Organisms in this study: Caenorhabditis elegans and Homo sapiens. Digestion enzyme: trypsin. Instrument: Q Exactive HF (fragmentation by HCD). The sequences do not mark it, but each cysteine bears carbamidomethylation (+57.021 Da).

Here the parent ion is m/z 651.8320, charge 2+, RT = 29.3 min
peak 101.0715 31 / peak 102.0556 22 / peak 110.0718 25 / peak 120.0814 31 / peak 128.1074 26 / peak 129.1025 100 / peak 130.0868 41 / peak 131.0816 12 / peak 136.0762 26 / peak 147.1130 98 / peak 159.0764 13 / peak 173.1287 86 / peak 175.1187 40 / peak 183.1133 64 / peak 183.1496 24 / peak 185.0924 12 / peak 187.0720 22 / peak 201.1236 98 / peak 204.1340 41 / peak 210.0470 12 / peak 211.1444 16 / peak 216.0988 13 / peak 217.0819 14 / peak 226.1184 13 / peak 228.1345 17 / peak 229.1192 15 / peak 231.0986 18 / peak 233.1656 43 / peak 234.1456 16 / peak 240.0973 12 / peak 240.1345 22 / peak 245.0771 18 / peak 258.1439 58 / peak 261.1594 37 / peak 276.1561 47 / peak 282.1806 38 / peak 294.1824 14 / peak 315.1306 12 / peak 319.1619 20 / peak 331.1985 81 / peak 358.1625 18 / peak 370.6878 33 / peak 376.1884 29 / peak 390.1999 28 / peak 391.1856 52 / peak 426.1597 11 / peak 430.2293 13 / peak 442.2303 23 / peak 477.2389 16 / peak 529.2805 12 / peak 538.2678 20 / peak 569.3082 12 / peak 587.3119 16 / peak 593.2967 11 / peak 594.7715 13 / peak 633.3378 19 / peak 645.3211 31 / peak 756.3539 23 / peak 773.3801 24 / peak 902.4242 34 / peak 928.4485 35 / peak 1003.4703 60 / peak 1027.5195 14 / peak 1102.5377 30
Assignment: VTVTEQGEQPSK
Match confidence: 0.99
Theoretical neutral mass: 1301.6463 Da; Precursor error: +2.4 ppm; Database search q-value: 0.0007; Source protein: Muscle M-line assembly protein unc-89 (unc-89, O01761); Measured neutral mass: 1301.649 Da; Order not shown by the fragments: V1-T2, G7-Q9
Peak labels: {"129.1025": "y1-H2O", "201.1236": "b2", "147.1130": "y1", "173.1287": "a2", "331.1985": "y3", "183.1133": "b2-H2O", "1003.4703": "y9", "130.0868": "y1-NH3", "282.1806": "b3-H2O", "902.4242": "y8", "101.0715": "Imm-Q", "645.3211": "y6", "1102.5377": "y10", "773.3801": "y7", "756.3539": "y7-NH3", "442.2303": "y4-NH3", "102.0556": "Imm-E", "234.1456": "y2", "315.1306": "internal-EQG", "593.2967": "y11-H2O++"}